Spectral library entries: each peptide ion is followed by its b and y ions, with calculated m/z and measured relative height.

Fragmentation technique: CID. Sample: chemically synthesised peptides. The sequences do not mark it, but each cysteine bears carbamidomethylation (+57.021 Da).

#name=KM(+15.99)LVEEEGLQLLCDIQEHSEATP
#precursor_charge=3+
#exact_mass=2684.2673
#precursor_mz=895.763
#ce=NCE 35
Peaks
488.290 / 1 <b4>
587.295 / 2 <b10(2+)>
641.289 / 1 <y6>
643.837 / 4 <b11(2+)>
700.379 / 6 <b12(2+)>
746.375 / 2 <b6>
756.854 / 2 <y13(2+)>
770.332 / 2 <y7>
780.394 / 4 <b13(2+)>
820.883 / 4 <y14(2+)>
837.907 / 4 <b14(2+)>
875.418 / 5 <b7>
877.425 / 5 <y15(2+)>
958.479 / 7 <b16(2+)>
1011.474 / 1 <y9>
1023.000 / 6 <b17(2+)>
1045.523 / 2 <b9>
1091.530 / 5 <b18(2+)>
1126.501 / 1 <y10>
1135.046 / 1 <b19(2+)>
1173.582 / 1 <b10>
1199.567 / 24 <b20(2+)>
1235.085 / 41 <b21(2+)>
1279.094 / 1 <y22(2+)>
1286.532 / 100 <y11>
1399.616 / 1 <y12>

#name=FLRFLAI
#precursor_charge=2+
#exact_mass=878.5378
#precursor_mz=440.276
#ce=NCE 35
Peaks
132.102 / 33 <y1>
203.139 / 62 <y2>
261.160 / 22 <b2>
282.668 / 3 <b4(2+)>
310.200 / 4 <y5(2+)>
316.223 / 6 <y3>
366.742 / 12 <y6(2+)>
374.729 / 83 <b6(2+)>
417.261 / 87 <b3>
463.292 / 7 <y4>
564.329 / 4 <b4>
619.393 / 32 <y5>
677.413 / 53 <b5>
732.477 / 3 <y6>
748.450 / 100 <b6>

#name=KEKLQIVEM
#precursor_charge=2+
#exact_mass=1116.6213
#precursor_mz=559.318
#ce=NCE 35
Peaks
258.145 / 4 <b2>
279.101 / 17 <y2>
370.737 / 6 <b6(2+)>
378.169 / 10 <y3>
386.240 / 7 <b3>
420.271 / 13 <b7(2+)>
430.749 / 3 <y7(2+)>
484.792 / 73 <b8(2+)>
491.253 / 9 <y4>
495.270 / 6 <y8(2+)>
499.324 / 13 <b4>
619.312 / 6 <y5>
627.382 / 17 <b5>
732.396 / 3 <y6>
740.466 / 34 <b6>
839.535 / 100 <b7>
860.491 / 9 <y7>
968.578 / 13 <b8>
989.534 / 22 <y8>

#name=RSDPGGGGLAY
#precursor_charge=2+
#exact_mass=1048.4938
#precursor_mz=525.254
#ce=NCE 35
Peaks
182.081 / 20 <y1>
253.118 / 18 <y2>
359.167 / 8 <b3>
366.202 / 1 <y3>
399.199 / 22 <b9(2+)>
423.224 / 1 <y4>
434.717 / 100 <b10(2+)>
480.245 / 2 <y5>
513.242 / 2 <b5>
570.263 / 2 <b6>
627.284 / 2 <b7>
684.306 / 5 <b8>
691.341 / 7 <y8>
797.390 / 39 <b9>
868.427 / 45 <b10>

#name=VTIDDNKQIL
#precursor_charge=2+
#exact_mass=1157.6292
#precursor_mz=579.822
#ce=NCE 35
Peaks
201.123 / 6 <b2>
245.186 / 11 <y2>
373.245 / 2 <y3>
429.234 / 6 <b4>
457.733 / 36 <b8(2+)>
479.764 / 15 <y8(2+)>
501.340 / 3 <y4>
514.275 / 100 <b9(2+)>
530.288 / 5 <y9(2+)>
544.261 / 9 <b5>
615.382 / 5 <y5>
658.304 / 4 <b6>
730.409 / 7 <y6>
786.399 / 13 <b7>
845.436 / 16 <y7>
914.458 / 80 <b8>
958.520 / 16 <y8>
1027.542 / 16 <b9>

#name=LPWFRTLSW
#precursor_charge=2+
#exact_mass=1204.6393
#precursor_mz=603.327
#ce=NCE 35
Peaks
205.097 / 12 <y1>
211.144 / 7 <b2>
292.129 / 31 <y2>
397.223 / 7 <b3>
401.224 / 4 <b6(2+)>
457.766 / 4 <b7(2+)>
498.259 / 40 <y7(2+)>
501.282 / 11 <b8(2+)>
506.261 / 2 <y4>
544.292 / 3 <b4>
546.785 / 100 <y8(2+)>
662.362 / 12 <y5>
700.393 / 5 <b5>
801.441 / 5 <b6>
809.430 / 24 <y6>
914.525 / 28 <b7>
995.510 / 41 <y7>
1001.557 / 19 <b8>
1092.562 / 5 <y8>

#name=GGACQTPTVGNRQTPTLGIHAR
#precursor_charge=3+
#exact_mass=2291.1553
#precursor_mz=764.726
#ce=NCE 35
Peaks
346.118 / 3 <b4>
383.215 / 2 <y3>
432.756 / 3 <y8(2+)>
474.177 / 2 <b5>
483.280 / 1 <y9(2+)>
496.299 / 1 <y4>
547.309 / 1 <y10(2+)>
553.320 / 3 <y5>
575.224 / 7 <b6>
600.283 / 2 <b12(2+)>
625.360 / 5 <y11(2+)>
664.312 / 4 <b13(2+)>
666.405 / 3 <y6>
672.277 / 4 <b7>
682.381 / 5 <y12(2+)>
710.892 / 32 <y13(2+)>
714.836 / 11 <b14(2+)>
773.325 / 1 <b8>
810.950 / 3 <y15(2+)>
859.476 / 100 <y16(2+)>
864.505 / 15 <y8>
870.428 / 3 <b17(2+)>
872.393 / 4 <b9>
910.000 / 39 <y17(2+)>
929.415 / 2 <b10>
955.481 / 2 <b19(2+)>
965.553 / 12 <y9>
974.030 / 26 <y18(2+)>
1024.010 / 5 <b20(2+)>
1054.045 / 6 <y19(2+)>
1059.529 / 2 <b21(2+)>
1089.563 / 1 <y20(2+)>
1093.611 / 1 <y10>
1428.665 / 1 <b14>

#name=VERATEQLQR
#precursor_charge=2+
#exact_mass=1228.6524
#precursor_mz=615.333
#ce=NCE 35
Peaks
175.119 / 3 <y1>
229.118 / 6 <b2>
303.178 / 8 <y2>
385.219 / 12 <b3>
407.706 / 14 <b7(2+)>
416.262 / 12 <y3>
456.257 / 21 <b4>
464.248 / 12 <b8(2+)>
501.278 / 100 <y8(2+)>
528.278 / 3 <b9(2+)>
544.320 / 56 <y4>
557.304 / 29 <b5>
565.799 / 9 <y9(2+)>
673.363 / 14 <y5>
686.347 / 24 <b6>
774.410 / 12 <y6>
814.405 / 12 <b7>
845.448 / 32 <y7>
927.489 / 10 <b8>
1055.548 / 21 <b9>

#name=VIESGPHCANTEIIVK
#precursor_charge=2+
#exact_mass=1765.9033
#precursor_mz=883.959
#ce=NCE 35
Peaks
342.202 / 2 <b3>
359.265 / 12 <y3>
429.234 / 1 <b4>
472.349 / 13 <y4>
486.256 / 1 <b5>
524.279 / 2 <y9(2+)>
533.243 / 4 <b10(2+)>
583.309 / 8 <b6>
592.808 / 11 <y10(2+)>
601.392 / 3 <y5>
641.335 / 17 <y11(2+)>
648.288 / 35 <b12(2+)>
669.845 / 21 <y12(2+)>
702.440 / 12 <y6>
704.830 / 38 <b13(2+)>
713.361 / 100 <y13(2+)>
720.367 / 15 <b7>
761.372 / 12 <b14(2+)>
777.883 / 48 <y14(2+)>
810.906 / 4 <b15(2+)>
816.483 / 10 <y7>
834.425 / 14 <y15(2+)>
887.520 / 4 <y8>
951.435 / 10 <b9>
1047.550 / 36 <y9>
1065.478 / 12 <b10>
1166.526 / 5 <b11>
1184.609 / 7 <y10>
1281.662 / 24 <y11>
1295.568 / 29 <b12>
1338.683 / 12 <y12>
1408.653 / 40 <b13>
1425.715 / 8 <y13>
1521.737 / 35 <b14>
1554.758 / 5 <y14>
1620.805 / 15 <b15>